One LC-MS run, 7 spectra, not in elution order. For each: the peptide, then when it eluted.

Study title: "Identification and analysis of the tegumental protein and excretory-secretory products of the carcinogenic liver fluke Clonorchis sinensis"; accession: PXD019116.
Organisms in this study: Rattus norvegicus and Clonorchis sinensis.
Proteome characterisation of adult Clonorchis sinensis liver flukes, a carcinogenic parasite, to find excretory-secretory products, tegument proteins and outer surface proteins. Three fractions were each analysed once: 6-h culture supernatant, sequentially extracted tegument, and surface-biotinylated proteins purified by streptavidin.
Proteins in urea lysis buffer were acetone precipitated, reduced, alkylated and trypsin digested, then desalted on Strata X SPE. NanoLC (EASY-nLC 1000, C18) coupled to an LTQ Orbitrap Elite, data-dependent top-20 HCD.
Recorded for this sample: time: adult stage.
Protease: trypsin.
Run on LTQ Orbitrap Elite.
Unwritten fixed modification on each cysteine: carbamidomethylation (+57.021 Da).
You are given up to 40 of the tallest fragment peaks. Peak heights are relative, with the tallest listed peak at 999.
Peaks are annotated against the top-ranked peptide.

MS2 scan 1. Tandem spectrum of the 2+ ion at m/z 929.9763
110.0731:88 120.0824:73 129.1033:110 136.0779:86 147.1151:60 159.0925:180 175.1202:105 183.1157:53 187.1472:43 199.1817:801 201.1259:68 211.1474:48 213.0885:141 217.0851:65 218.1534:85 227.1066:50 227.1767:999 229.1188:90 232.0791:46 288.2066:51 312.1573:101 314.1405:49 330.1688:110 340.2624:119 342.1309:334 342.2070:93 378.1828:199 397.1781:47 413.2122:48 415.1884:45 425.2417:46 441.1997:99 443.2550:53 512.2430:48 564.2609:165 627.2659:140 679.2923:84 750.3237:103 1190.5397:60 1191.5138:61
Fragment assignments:
y1	147.1151
y2	218.1534
y3	378.1828
y4	564.2609
y5	679.2923
y6	750.3237
y10	1190.5397
b2	227.1767
b3	340.2624
y1-H2O	129.1033
y2-NH3	201.1259
a2	199.1817
internal-PD	213.0885
internal-DT	217.0851
internal-LD	229.1188
internal-LDT-H2O	312.1573
internal-LDT	330.1688
internal-PDE	342.1309
internal-ILD	342.2070
internal-DEVA	415.1884
internal-PDEV	441.1997
internal-ILDT	443.2550
internal-PDEVAD	627.2659
immonium W	159.0925
Shortlist: {"LLILDTPDEVADWCAK": "99%"}
Eluted at 39.6 min

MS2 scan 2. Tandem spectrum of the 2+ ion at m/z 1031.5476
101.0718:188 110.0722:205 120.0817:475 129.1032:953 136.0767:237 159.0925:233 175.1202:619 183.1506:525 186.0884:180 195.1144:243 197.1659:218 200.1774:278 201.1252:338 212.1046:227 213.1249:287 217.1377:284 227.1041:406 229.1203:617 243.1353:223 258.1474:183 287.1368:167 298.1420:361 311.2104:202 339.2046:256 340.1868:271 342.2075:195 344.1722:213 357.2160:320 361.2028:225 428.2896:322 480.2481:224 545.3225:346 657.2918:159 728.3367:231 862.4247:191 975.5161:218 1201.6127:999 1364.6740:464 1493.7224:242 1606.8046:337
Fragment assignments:
y1	175.1202
y2	361.2028
y4	545.3225
y7	862.4247
y8	975.5161
y10	1201.6127
y11	1364.6740
y12	1493.7224
y13	1606.8046
b3	357.2160
y2-NH3	344.1722
b3-H2O	339.2046
b3-NH3	340.1868
a2	200.1774
internal-VE-CO	201.1252
internal-PE	227.1041
internal-VE	229.1203
internal-LE	243.1353
internal-EVL	342.2075
internal-PELGME	657.2918
immonium Y	136.0767
immonium W	159.0925
Shortlist: {"KVEVLEYPELGMEAIWR": "99%"}
Eluted at 44.4 min

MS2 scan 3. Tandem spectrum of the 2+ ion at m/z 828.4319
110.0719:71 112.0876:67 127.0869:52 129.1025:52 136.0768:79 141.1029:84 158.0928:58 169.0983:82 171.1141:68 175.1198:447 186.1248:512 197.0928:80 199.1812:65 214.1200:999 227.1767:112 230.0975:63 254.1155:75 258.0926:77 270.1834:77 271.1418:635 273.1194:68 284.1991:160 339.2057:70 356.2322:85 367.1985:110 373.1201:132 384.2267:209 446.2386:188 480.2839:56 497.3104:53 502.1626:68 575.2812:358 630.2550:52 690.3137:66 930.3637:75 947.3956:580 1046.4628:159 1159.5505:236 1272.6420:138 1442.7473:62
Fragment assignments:
y1	175.1198
y4	446.2386
y5	575.2812
y6	690.3137
y8	947.3956
y9	1046.4628
y10	1159.5505
y11	1272.6420
y13	1442.7473
b2	214.1200
b3	271.1418
b4	384.2267
b5	497.3104
y1-NH3	158.0928
y2-NH3	273.1194
y8-NH3	930.3637
b2-NH3	197.0928
b3-NH3	254.1155
b4-NH3	367.1985
b5-NH3	480.2839
a2	186.1248
a4	356.2322
internal-GL	171.1141
internal-LI-CO	199.1812
internal-LI	227.1767
internal-PC-CO	230.0975
internal-PC	258.0926
internal-VGL	270.1834
internal-GLI	284.1991
internal-PCD	373.1201
internal-PCDE	502.1626
immonium R-NH3	112.0876
Shortlist: {"NVGLILVPCDEGVDR": "99%"}
Eluted at 27.8 min

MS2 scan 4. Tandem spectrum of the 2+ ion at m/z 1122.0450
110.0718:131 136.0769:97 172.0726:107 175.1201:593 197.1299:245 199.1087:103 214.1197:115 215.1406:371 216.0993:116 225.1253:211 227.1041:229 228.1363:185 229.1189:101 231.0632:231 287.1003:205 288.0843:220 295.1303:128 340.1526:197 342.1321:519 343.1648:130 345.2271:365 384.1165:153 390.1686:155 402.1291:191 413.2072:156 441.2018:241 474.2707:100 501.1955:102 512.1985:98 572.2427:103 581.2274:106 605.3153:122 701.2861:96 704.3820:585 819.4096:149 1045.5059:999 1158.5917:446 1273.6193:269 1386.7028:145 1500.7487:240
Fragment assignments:
y1	175.1201
y3	345.2271
y4	474.2707
y5	605.3153
y6	704.3820
y7	819.4096
y9	1045.5059
y10	1158.5917
y11	1273.6193
y12	1386.7028
y13	1500.7487
b2-H2O	225.1253
b3-H2O	340.1526
b5-H2O	512.1985
a2	215.1406
internal-GN	172.0726
internal-PE-CO	199.1087
internal-NV	214.1197
internal-PE	227.1041
internal-NL	228.1363
internal-LD	229.1189
internal-DD	231.0632
internal-DGN	287.1003
internal-DDG	288.0843
internal-PED	342.1321
internal-NLD	343.1648
internal-DDGN	402.1291
internal-PEDV	441.2018
internal-PEDVM	572.2427
internal-PEDVME	701.2861
Shortlist: {"ELDDGNVNLDIPEDVMEAVR": "99%"}
Eluted at 46.9 min

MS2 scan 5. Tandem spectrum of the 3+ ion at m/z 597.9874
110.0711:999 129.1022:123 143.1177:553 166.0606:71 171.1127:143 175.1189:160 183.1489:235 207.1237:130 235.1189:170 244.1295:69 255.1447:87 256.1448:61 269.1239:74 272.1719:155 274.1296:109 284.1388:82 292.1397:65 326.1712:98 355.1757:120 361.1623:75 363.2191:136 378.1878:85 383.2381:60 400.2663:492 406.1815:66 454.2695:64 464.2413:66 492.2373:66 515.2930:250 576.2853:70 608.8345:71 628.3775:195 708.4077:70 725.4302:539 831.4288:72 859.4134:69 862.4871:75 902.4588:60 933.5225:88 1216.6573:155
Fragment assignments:
y1	175.1189
y2	272.1719
y3	400.2663
y4	515.2930
y5	628.3775
y6	725.4302
y6++	363.2191
y7	862.4871
y8	933.5225
y10	1216.6573
y10++	608.8345
b2	171.1127
b6	576.2853
b8	859.4134
y2-NH3	255.1447
y3-NH3	383.2381
y6-NH3	708.4077
a2	143.1177
a8	831.4288
internal-PH-CO	207.1237
internal-PH	235.1189
internal-DK	244.1295
internal-PW-CO	256.1448
internal-NGP	269.1239
internal-PW	284.1388
internal-GPH	292.1397
internal-PID	326.1712
internal-PWA	355.1757
internal-NGPH	406.1815
internal-HPWA	492.2373
immonium H	110.0711
Shortlist: {"AVNGPHPWAHPIDKPR": "99%"}
Eluted at 9.0 min

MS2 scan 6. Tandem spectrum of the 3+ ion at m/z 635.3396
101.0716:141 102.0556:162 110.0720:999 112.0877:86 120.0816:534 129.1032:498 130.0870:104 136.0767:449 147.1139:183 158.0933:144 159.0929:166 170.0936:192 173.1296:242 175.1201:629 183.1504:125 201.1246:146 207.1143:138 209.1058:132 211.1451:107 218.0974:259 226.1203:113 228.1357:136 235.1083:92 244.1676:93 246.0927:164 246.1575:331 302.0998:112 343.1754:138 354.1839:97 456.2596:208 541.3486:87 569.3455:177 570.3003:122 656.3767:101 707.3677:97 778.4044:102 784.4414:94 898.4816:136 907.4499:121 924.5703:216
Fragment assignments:
y1	175.1201
y5	707.3677
y5++	354.1839
y6	778.4044
y7	907.4499
b3	343.1754
b4	456.2596
b5	569.3455
b6	656.3767
b7	784.4414
b8	898.4816
y1-NH3	158.0933
a5	541.3486
internal-LS-CO	173.1296
internal-LS	201.1246
internal-AH	209.1058
immonium Q	101.0716
immonium E	102.0556
immonium H	110.0720
immonium R-NH3	112.0877
immonium F	120.0816
Shortlist: {"RGEILSQNVEAHTFFR": "99%"}
Eluted at 19.4 min

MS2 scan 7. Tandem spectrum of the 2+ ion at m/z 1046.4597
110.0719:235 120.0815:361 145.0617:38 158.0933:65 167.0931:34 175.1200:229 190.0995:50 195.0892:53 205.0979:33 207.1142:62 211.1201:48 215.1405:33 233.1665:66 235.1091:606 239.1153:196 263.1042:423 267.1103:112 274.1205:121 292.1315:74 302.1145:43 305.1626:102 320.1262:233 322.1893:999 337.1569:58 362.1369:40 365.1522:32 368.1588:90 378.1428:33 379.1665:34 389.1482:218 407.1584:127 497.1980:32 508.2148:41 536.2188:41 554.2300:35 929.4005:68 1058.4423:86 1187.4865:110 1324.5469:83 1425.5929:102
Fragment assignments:
y1	175.1200
y2	322.1893
y7	929.4005
y8	1058.4423
y9	1187.4865
y10	1324.5469
y11	1425.5929
b2	263.1042
b3	320.1262
b4	407.1584
b5	554.2300
y1-NH3	158.0933
y2-NH3	305.1626
b3-H2O	302.1145
b4-H2O	389.1482
b5-H2O	536.2188
a2	235.1091
a3	292.1315
a4	379.1665
internal-GS	145.0617
internal-FG	205.0979
internal-TH-CO	211.1201
internal-IT	215.1405
internal-TH	239.1153
internal-HE	267.1103
internal-THE	368.1588
immonium H	110.0719
immonium F	120.0815
Shortlist: {"DFGSFITHEENCFADFR": "99%"}
Eluted at 47.1 min